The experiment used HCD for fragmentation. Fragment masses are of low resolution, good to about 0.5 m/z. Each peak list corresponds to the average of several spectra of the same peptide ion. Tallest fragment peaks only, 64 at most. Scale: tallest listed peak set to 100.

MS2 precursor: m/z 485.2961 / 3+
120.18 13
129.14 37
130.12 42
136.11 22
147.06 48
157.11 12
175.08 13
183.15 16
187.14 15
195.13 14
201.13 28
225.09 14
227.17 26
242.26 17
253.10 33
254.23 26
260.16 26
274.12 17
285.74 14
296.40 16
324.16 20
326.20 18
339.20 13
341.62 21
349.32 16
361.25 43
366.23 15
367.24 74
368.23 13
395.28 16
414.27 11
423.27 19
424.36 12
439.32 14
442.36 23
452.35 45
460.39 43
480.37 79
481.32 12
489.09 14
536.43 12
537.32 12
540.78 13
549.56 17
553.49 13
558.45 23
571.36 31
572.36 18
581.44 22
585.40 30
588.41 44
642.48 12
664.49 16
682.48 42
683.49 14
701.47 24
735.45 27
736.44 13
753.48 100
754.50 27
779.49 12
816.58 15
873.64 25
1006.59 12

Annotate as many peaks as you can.
  147.06 y1 +K
  260.16 y2 +L
  361.25 y3 +T
  460.39 y4 +V
  588.41 y5 +Q
  701.47 y6 +L
  816.58 y7 +D
  873.64 y8 +G
  367.24 b3 +RPI
  480.37 b4 +L
  581.44 b5 +T
  753.48 b7 +GD
  242.26 y2-H2O
  442.36 y4-H2O
  571.36 y5-NH3
  735.45 b7-H2O
  339.20 a3
  452.35 a4
  129.14 a1 or y1-H2O
  368.23 b3 M+1
  481.32 b4 M+1
  736.44 b7-H2O M+1
  754.50 b7 M+1

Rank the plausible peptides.
1. RPILTGDLQVTLK, 0.99